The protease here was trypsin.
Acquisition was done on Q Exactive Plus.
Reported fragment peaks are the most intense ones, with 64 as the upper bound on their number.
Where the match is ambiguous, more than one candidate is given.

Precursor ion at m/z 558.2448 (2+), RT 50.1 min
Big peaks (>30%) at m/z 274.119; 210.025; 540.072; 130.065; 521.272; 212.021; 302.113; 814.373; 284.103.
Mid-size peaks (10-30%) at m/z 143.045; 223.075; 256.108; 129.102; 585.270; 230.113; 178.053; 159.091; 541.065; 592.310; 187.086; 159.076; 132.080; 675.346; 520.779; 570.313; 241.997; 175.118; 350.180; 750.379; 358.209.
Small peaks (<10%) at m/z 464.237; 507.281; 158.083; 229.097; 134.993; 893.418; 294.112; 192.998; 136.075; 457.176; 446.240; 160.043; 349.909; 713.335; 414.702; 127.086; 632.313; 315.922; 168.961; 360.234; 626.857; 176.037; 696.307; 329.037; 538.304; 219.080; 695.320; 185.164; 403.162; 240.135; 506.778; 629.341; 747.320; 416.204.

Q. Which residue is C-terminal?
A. Glycine, written G.

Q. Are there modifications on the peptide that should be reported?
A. Yes, this peptide has deamidation on N1 and oxidation on M8.

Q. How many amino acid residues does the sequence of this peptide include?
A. Residue count: 9.

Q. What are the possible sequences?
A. N(deam)WTQKYAM(ox)G (confidence 0.99)

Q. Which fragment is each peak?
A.
136.075 imm(Y)
159.076 y2-64
159.091 imm(W)
223.075 y2
230.113 y3-64
274.119 a2
284.103 b2-18
294.112 y3
302.113 b2
358.209 int TQK
403.162 b3
457.176 y4
521.272 y5-64
585.270 y5
696.307 y6-17
713.335 y6
750.379 y7-64
814.373 y7
893.418 b7

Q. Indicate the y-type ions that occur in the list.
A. y2, y3, y4, y5, y6 and y7.

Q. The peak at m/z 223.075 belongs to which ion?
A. The annotation at m/z 223.075 is y2, which stands for the last 2 residues (MG), charge 1+.

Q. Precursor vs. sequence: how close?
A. theoretical_mz=558.2449; error=-0.3 ppm.

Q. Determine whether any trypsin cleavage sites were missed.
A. The enzyme failed to cut after K5, giving a count of 1.